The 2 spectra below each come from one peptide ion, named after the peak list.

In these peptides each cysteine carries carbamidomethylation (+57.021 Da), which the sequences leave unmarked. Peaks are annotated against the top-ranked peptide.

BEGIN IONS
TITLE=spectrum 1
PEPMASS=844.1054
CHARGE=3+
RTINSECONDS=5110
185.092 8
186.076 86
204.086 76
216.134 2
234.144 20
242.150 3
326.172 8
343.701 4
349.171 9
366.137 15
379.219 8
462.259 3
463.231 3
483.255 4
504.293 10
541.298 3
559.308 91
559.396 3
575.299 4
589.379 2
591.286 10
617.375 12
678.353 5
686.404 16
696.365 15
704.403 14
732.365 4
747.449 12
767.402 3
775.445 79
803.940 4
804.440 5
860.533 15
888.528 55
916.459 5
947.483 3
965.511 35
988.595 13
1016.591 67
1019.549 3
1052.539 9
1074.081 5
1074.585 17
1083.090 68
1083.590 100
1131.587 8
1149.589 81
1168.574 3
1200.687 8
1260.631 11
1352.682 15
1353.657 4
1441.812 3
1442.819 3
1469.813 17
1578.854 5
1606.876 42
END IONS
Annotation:
y(2) +SK	234.144
y(3) +D	349.171
y(4) +I	462.259
y(5) +P	559.308
y(6) +H	696.365
y(7) +A	767.402
y(9) +PT	965.511
y(9)²⁺	483.255
y(10) +S	1052.539
y(11) +P	1149.589
y(11)²⁺	575.299
b(4)	504.293
b(5) +L	617.375
b(6) +S	704.403
b(7) +A	775.445
b(8) +I	888.528
b(9) +Q	1016.591
b(11) +PS	1200.687
b(14) +PTA	1469.813
b(15) +H	1606.876
b(15)²⁺	803.940
y(2)-H2O	216.134
y(5)-H2O	541.298
y(6)-H2O	678.353
y(9)-H2O	947.483
y(11)-H2O	1131.587
y(12)-NH3	1260.631
b(6)-H2O	686.404
b(6)-H2O²⁺	343.701
b(7)-H2O²⁺	379.219
a(5)	589.379
a(7)	747.449
a(8)	860.533
a(9)	988.595
a(14)	1441.812
oxonium HexNAc-H2O	186.076
oxonium HexNAc	204.086
oxonium HexHexNAc	366.137
Y0²⁺	1083.090
internal PS	185.092
internal IQ	242.150
internal PID	326.172
internal HPID	463.231
internal PSPTAH	591.286
b(15)²⁺+i	804.440
Y0²⁺+i	1083.590
a(14)+i	1442.819
Interpretation: RTFVLSAIQPSPTAHPIDSK + O-linked sugar of composition HexNAc1Hex1 (+365.132 Da) (site open) [probable]

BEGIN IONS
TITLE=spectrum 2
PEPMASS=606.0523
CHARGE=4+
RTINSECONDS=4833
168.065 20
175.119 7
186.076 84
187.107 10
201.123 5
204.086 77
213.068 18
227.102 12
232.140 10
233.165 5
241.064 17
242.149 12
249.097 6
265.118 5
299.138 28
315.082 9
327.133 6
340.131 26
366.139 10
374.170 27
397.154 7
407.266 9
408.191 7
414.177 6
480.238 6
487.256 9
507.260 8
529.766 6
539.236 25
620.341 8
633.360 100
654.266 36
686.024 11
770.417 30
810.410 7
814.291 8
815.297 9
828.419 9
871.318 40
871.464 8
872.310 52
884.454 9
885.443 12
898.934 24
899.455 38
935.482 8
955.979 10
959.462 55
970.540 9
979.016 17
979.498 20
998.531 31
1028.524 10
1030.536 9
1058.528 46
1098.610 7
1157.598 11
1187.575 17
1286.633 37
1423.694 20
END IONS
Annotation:
y(3) +FLK	407.266
y(5) +PE	633.360
y(6) +H	770.417
y(7) +E	899.455
y(8) +V	998.531
y(16)²⁺	935.482
b(2) +VS	187.107
b(8)	828.419
b(9) +M	959.462
b(9)²⁺	480.238
b(10) +V	1058.528
b(10)²⁺	529.766
b(11) +V	1157.598
b(12) +E	1286.633
b(13) +H	1423.694
b(16)²⁺ +PEF	898.934
b(8)-H2O	810.410
a(10)	1030.536
oxonium HexNAc-2H2O	168.065
oxonium HexNAc-H2O	186.076
oxonium HexNAc	204.086
oxonium HexHexNAc	366.139
Y0³⁺	686.024
Y0²⁺	1028.524
internal PE	227.102
internal PEF	374.170
internal PEFL	487.256
Interpretation: VSEARPSTMVVEHPEFLK plus O-linked sugar of composition HexNAc1Hex1 (+365.132 Da), site not determined [probable]

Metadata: Peptides were produced with trypsin as the protease. The data come from Q Exactive Plus.